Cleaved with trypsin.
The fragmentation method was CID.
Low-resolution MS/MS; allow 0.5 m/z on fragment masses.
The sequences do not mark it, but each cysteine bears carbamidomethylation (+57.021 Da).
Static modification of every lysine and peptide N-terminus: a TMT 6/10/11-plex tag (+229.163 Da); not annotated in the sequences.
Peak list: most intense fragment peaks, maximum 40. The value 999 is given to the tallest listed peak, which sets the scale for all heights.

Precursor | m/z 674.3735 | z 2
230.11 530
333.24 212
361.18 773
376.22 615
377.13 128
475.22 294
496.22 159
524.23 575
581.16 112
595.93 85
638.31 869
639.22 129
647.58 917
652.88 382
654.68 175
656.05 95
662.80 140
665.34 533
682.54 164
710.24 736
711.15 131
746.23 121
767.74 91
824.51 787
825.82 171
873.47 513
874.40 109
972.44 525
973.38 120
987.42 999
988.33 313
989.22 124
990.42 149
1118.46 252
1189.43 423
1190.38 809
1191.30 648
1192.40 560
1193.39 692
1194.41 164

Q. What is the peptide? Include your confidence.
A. MYGEYVK 99%

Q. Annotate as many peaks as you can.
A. y1 at 376.22; y2 at 475.22; y3 at 638.31; y5 at 824.51; y6 at 987.42; b1 at 361.18; b2 at 524.23; b3 at 581.16; b4 at 710.24; b5 at 873.47; b6 at 972.44; a1 at 333.24; a2 at 496.22; parent-18(2+) at 665.34; y1 isotope at 377.13; y3 isotope at 639.22; b4 isotope at 711.15; b5 isotope at 874.40; b6 isotope at 973.38; y6 isotope at 988.33